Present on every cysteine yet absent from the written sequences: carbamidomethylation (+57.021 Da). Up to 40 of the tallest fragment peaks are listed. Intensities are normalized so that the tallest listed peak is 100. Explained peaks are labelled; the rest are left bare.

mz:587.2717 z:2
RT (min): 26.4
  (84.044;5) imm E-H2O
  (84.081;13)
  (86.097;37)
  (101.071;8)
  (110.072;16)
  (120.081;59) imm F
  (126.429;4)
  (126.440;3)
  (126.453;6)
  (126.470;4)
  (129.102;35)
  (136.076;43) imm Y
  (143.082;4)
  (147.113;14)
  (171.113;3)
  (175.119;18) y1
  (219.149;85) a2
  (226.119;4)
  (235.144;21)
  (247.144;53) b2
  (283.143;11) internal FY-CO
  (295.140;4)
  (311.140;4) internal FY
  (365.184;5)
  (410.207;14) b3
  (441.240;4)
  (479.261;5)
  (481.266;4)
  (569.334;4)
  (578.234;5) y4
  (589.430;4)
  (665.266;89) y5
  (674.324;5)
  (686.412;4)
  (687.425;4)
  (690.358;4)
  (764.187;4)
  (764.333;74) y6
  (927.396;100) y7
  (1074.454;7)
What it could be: {"VFYVSCNER": "99%"}
Theoretical neutral mass: 1172.5284 Da; Precursor mass error: +0.3 ppm; Intensity explained: 71%; Bond coverage: 5 of 8; Protein: DUF7136 domain-containing protein (SMACR_01671, A0A8S9A159); Organism: Sordaria macrospora; Neutral mass: 1172.529 Da

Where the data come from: Organism: Sordaria macrospora. Experimental condition: strain: R19027 (wild type); genotype: wild type; genome: PRJNA391581; material: mycelium; time: 7 days; medium: BMM liquid medium; method: trypsin digestion, pH 8. The proteins were cleaved with trypsin.